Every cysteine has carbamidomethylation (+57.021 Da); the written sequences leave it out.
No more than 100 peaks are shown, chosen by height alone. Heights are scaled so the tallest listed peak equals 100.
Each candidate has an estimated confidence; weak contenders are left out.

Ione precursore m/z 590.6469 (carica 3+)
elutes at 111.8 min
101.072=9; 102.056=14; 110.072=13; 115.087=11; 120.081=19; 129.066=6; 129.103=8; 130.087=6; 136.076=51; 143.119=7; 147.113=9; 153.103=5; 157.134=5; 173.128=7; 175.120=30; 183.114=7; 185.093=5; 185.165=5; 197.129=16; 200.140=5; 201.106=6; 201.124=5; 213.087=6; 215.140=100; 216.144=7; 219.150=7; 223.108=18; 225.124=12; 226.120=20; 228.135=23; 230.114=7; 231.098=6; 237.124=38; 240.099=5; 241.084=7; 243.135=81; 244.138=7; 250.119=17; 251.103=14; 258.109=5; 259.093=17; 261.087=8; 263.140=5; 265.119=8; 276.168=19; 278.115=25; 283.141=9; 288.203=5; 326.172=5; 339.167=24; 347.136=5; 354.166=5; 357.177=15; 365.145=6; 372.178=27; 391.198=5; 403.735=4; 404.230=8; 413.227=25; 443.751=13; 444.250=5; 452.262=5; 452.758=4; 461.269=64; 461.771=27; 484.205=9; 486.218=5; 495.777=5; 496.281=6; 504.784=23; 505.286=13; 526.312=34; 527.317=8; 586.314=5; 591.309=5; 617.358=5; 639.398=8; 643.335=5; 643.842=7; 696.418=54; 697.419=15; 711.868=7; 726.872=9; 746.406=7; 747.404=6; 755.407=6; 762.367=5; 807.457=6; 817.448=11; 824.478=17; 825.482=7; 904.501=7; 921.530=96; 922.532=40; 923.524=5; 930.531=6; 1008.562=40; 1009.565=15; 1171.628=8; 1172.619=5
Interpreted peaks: 215.140 is a2+; 921.530 is y8+; 243.135 is b2+; 461.269 is y8++; 696.418 is y6+; 136.076 is Imm-Y; 1008.562 is y9+; 922.532 is y8+ iso1; 526.312 is y4+; 175.120 is y1+; 461.771 is y8++ iso1; 372.178 is b3+; 413.227 is y3+; 278.115 is int NY; 339.167 is int ELN-H2O; 228.135 is int LN; 504.784 is y9++; 226.120 is int PQ; 276.168 is y2+; 223.108 is int YS-CO; 250.119 is int NY-CO; 824.478 is y7+; 259.093 is int EE; 1009.565 is y9+ iso1; 697.419 is y6+ iso1; 357.177 is int ELN; 102.056 is Imm-E; 251.103 is int YS; 110.072 is Imm-H; 505.286 is y9++ iso1; 225.124 is b2-H2O+; 283.141 is int PQG; 101.072 is Imm-Q; 404.230 is y7-NH3++; 639.398 is y5+; 527.317 is y4+ iso1; 1171.628 is y10+; 216.144 is a2+ iso1; 904.501 is y8-NH3+; 241.084 is int EE-H2O; 825.482 is y7+ iso1; 244.138 is b2+ iso1; 643.842 is y11++ iso1; 365.145 is int NYS; 807.457 is y7-NH3+; 231.098 is int EE-CO; 496.281 is y9-H2O++ iso1; 185.093 is int SP; 643.335 is y11++; 486.218 is int EELN; 391.198 is int LNY; 495.777 is y9-H2O++; 347.136 is int NYS-H2O; 452.262 is y8-H2O++; 762.367 is b6+; 586.314 is y10++; 354.166 is b3-H2O+; 200.140 is int LN-CO; 403.735 is y7-H2O++
Proposed peptides:
1) IEELNYSPQGILHTR | 99%
Modifications: none
Calculated mass: 1768.9108 Da
Precursor error: +4.6 ppm
Explained intensity: 78%
Protein's organism: Homo sapiens

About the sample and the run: In terms of species, the sample is from Homo sapiens. Sample details: method: Q Exactive, LC-MS/MS. Precursor fragmentation: HCD.